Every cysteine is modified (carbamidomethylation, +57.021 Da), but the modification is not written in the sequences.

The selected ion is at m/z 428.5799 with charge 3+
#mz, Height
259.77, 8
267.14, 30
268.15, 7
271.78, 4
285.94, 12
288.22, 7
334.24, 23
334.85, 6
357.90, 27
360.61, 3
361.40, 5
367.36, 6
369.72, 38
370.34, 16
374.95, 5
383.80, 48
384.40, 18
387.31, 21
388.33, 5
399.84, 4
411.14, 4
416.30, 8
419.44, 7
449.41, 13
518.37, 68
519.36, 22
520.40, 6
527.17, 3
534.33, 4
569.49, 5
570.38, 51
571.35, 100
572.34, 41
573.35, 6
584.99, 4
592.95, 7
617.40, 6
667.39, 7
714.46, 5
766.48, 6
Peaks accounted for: 259.77: y4(2+) | 285.94: b5(2+) | 288.22: y2 | 334.24: b6(2+) | 357.90: y6(2+) | 370.34: y3-17 | 383.80: b7(2+) | 387.31: y3 | 388.33: y3 iso1 | 449.41: b8(2+) | 518.37: y4 | 519.36: y4 iso1 | 570.38: b5 | 592.95: y10(2+) | 617.40: y5 | 667.39: b6 | 714.46: y6 | 766.48: b7
Candidate: VGRQEPVMVLR, 99%
Modified residues: none; Chemical formula: C55H98N18O15S; Calculated monoisotopic mass: 1282.7180 Da; Cleavages seen: 6 of 10; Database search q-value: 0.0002; Protein match: S1 motif domain-containing protein (CHLRE_12g490000v5, A0A2K3D261); Position in protein: 66-76; Species: Chlamydomonas reinhardtii; Precursor neutral mass: 1282.718 Da

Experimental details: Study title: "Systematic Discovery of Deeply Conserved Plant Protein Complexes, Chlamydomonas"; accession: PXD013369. Sample organism: Chlamydomonas reinhardtii. Sample details: run type: fraction series; strain: UTEX 2337 (cell wall-less); material: whole cells; extract: nuclear extract (CelLytic PN kit); method: size exclusion fractionation (BioSep-SEC-s4000), Orbitrap Fusion; fraction: 27. The proteins were cleaved with trypsin. The fragment scans are low resolution (about ±0.5 m/z).